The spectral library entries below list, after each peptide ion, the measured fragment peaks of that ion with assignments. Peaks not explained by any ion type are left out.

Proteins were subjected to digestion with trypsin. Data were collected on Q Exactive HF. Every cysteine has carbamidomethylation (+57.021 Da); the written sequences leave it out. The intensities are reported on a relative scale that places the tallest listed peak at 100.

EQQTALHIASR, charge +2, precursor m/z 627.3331
-----
1. 175.119;65 "y1"
2. 240.098;38 "b2-H2O"
3. 333.189;40 "y3"
4. 368.157;37 "b3-H2O"
5. 583.331;100 "y5"
6. 618.334;56 "precursor-H2O^2"
7. 696.425;51 "y6"
8. 767.449;50 "y7"
9. 868.507;61 "y8"
10. 904.444;43 "b8-NH3"
11. 996.555;42 "y9"
-----
Match confidence: near certain

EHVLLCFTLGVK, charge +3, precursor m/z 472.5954
-----
1. 120.081;100 "Imm-F"
2. 129.103;25 "y1-H2O"
3. 130.086;13 "y1-NH3"
4. 133.043;40 "Imm-C(cam)"
5. 147.113;22 "y1"
6. 237.133;10 "int. HV"
7. 246.182;8 "y2"
8. 249.098;8 "b2-H2O"
9. 267.109;20 "b2"
10. 303.203;20 "y3"
11. 348.167;13 "b3-H2O"
12. 366.180;39 "b3"
13. 416.283;16 "y4"
14. 461.253;11 "b4-H2O"
15. 479.264;28 "b4"
16. 517.335;21 "y5"
17. 592.343;16 "b5"
18. 664.409;17 "y6"
19. 824.430;10 "y7"
-----
Match confidence: near certain

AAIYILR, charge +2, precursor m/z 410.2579
-----
1. 136.076;30 "Imm-Y"
2. 143.081;22 "b2"
3. 157.134;13 "int. AI-CO"
4. 158.092;5 "y1-NH3"
5. 175.119;34 "y1"
6. 185.128;3 "int. AI"
7. 199.181;2 "int. IL-CO"
8. 227.176;2 "int. IL"
9. 228.172;3 "a3"
10. 249.160;19 "int. IY-CO"
11. 256.166;6 "b3"
12. 271.176;11 "y2-NH3"
13. 277.155;13 "int. IY"
14. 282.681;1 "y4^2"
15. 288.203;11 "y2"
16. 348.190;2 "int. AIY"
17. 384.260;3 "y3-NH3"
18. 390.239;3 "int. IYI"
19. 401.287;35 "y3"
20. 547.327;4 "y4-NH3"
21. 564.350;100 "y4"
22. 677.434;40 "y5"
23. 748.474;9 "y6"
-----
Match confidence: near certain